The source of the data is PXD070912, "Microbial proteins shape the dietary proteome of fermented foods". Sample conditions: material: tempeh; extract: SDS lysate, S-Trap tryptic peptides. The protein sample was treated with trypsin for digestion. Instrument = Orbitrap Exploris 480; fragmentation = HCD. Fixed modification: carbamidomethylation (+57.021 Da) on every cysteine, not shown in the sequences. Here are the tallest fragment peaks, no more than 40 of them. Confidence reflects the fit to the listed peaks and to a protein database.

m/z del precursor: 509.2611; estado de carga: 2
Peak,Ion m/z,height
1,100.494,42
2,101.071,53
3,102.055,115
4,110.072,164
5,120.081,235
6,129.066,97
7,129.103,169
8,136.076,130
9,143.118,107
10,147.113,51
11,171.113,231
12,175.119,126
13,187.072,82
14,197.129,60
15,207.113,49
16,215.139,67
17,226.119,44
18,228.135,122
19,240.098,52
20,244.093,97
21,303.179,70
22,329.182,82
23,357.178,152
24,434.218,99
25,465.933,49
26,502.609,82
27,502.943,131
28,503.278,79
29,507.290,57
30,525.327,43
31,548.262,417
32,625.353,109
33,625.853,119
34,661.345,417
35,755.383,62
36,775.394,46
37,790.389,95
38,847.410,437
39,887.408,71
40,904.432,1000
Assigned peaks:
175.119 y1
303.179 y2
434.218 y3
548.262 y4
661.345 y5
790.389 y6
847.410 y7
904.432 y8
171.113 b2
228.135 b3
357.178 b4
887.408 y8-NH3
143.118 a2
329.182 a4
187.072 int GE
244.093 int GGE
101.071 Q immonium
102.055 E immonium
Match: LGGEINMQR [0.99]
Mods: none | Error: +0.3 ppm | Intensity explained: 66% | Backbone bonds with an ion: 8 of 8 | Order not fixed by the main ion series: none